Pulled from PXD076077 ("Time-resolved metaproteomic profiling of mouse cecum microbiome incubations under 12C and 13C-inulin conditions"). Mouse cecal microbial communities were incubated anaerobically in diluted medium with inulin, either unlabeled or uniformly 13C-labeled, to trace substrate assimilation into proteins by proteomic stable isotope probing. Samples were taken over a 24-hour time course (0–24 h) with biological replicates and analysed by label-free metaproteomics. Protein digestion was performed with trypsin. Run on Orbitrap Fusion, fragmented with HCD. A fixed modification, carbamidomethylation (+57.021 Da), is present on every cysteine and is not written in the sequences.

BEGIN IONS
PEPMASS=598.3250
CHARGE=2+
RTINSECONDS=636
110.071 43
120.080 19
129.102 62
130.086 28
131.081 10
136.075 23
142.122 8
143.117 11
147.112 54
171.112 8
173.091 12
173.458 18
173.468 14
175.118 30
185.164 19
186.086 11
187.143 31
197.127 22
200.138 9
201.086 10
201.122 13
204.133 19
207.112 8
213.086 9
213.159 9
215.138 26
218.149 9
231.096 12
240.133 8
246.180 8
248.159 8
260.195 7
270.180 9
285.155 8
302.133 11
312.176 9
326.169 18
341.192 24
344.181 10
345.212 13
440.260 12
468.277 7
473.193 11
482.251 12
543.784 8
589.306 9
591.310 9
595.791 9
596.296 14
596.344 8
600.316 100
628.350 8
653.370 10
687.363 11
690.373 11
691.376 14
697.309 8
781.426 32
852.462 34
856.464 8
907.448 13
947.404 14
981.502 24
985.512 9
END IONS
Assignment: LTEAGANVVHGK (99%)
Error: -0.2 ppm | Intensity explained: 45% | Precursor neutral mass: 1194.635 Da | Residues the ladder does not order: L1-T2, G5-A6, N7-V8
What each peak is: 110.07: imm H; 129.10: y1-H2O; 130.09: y1-NH3; 147.11: y1; 187.14: a2; 197.13: b2-H2O; 204.13: y2; 215.14: b2; 285.16: internal ANV; 302.13: internal TEA; 326.17: b3-H2O; 341.19: y3; 344.18: b3; 440.26: y4; 482.25: y10-H2O^2; 653.37: y6; 781.43: y8; 852.46: y9; 981.50: y10